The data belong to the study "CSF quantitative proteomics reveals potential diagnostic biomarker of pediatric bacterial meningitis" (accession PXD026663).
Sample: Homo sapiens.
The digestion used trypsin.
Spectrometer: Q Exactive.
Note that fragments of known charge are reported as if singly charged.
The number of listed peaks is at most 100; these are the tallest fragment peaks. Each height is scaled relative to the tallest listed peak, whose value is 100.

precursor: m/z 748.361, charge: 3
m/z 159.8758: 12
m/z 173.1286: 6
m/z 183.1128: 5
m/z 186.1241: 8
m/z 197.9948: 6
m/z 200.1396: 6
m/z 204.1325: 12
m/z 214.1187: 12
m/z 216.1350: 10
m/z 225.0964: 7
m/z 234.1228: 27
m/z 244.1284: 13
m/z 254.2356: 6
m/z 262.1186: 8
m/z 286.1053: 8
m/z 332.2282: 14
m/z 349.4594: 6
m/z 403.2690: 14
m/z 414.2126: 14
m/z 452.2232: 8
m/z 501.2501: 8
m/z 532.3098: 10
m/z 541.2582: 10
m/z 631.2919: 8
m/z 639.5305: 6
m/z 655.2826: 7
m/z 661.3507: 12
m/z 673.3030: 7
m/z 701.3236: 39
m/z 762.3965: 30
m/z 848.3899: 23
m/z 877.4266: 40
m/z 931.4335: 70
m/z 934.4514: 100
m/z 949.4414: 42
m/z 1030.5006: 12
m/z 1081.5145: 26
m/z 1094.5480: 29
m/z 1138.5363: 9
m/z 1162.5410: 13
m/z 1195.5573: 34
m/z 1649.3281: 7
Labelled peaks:
ion	m/z
y1-H2O	186.1241
int. AK	200.1396
y1	204.1325
int. VN	214.1187
int. HS	225.0964
int. NF-CO	234.1228
int. NF	262.1186
y2	332.2282
y3	403.2690
b3	414.2126
b4	501.2501
y4	532.3098
y9(2+)	541.2582
y5	661.3507
b6	701.3236
y6	762.3965
b7	848.3899
y7	877.4266
b8-H2O	931.4335
y8	934.4514
b8	949.4414
b9-H2O	1030.5006
y9	1081.5145
b10	1162.5410
y10	1195.5573
Assignment: LYHSEAFTVNFGDTEEAKK(cam)
ID confidence: 60%
Other contenders: LYHSEAFTVNFGDTEEAK(cam)K - 10%
Same sequence; the site is what is uncertain.
Neutral mass: 2242.061 Da